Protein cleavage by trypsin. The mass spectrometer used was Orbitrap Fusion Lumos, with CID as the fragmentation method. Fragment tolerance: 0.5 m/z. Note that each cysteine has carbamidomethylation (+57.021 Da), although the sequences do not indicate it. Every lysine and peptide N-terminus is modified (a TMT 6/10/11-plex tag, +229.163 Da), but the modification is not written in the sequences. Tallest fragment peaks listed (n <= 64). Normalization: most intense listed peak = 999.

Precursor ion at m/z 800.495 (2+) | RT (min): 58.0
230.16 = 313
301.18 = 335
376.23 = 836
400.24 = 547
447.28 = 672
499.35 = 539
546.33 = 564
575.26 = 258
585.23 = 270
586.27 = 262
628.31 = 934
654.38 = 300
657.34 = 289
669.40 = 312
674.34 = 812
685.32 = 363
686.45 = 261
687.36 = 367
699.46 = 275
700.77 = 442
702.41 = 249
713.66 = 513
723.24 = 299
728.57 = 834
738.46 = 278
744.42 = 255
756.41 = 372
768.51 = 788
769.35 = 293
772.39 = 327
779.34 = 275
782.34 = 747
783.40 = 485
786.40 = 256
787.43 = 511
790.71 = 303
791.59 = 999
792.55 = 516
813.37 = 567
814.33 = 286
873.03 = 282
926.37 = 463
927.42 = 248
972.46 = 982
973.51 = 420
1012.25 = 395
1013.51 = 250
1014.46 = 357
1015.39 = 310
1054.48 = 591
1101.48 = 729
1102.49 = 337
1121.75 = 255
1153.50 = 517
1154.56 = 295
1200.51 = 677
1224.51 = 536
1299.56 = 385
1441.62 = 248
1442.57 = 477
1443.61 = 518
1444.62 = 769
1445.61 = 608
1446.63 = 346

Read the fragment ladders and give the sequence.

Neutral precursor mass: 1598.975 Da, from m/z 800.495 at charge 2+.

y series read C-terminus first; origin at water plus a proton (19.018):
y1 376.23: +357.21 = K(+229.16)
y2 447.28: +71.05 = A
y3 546.33: +99.05 = V
y4 674.34: +128.01 = Q
y5 787.43: +113.09 = L/I
y7 972.46: +185.03 = possibly A + N, or G + Q
y8 1101.48: +129.02 = E
y9 1200.51: +99.03 = V
y10 1299.56: +99.05 = V
Delta (MH+ - last y): 300.42 = A with the terminal +229.16

With a proton (1.007) as the starting point, the b ladder from the N-terminus reads:
b1 301.18: +300.17 = A with the terminal +229.16
b2 400.24: +99.06 = V
b3 499.35: +99.11 = V
b4 628.31: +128.96 = E
b5 685.32: +57.01 = G
b6 813.37: +128.05 = Q
b7 926.37: +113.00 = L/I
b8 1054.48: +128.11 = Q
b9 1153.50: +99.02 = V
b10 1224.51: +71.01 = A
Last b ion to MH+ minus water: 357.46 = K(+229.16)

This spectrum was matched to AVVEGQLQVAK, which has a computed mass of 1598.976 Da. Telling L from I takes more than these masses.

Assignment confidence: confident
Matched peaks:
301.18 b_1
376.23 y_1
400.24 b_2
447.28 y_2
499.35 b_3
546.33 y_3
628.31 b_4
657.34 y_4-NH3 or a_5
674.34 y_4
685.32 b_5
787.43 y_5
791.59 p-H2O²⁺
813.37 b_6
814.33 b_6+i
926.37 b_7
927.42 b_7+i
972.46 y_7
973.51 y_7+i
1054.48 b_8
1101.48 y_8
1102.49 y_8+i
1153.50 b_9
1154.56 b_9+i
1200.51 y_9
1224.51 b_10
1299.56 y_10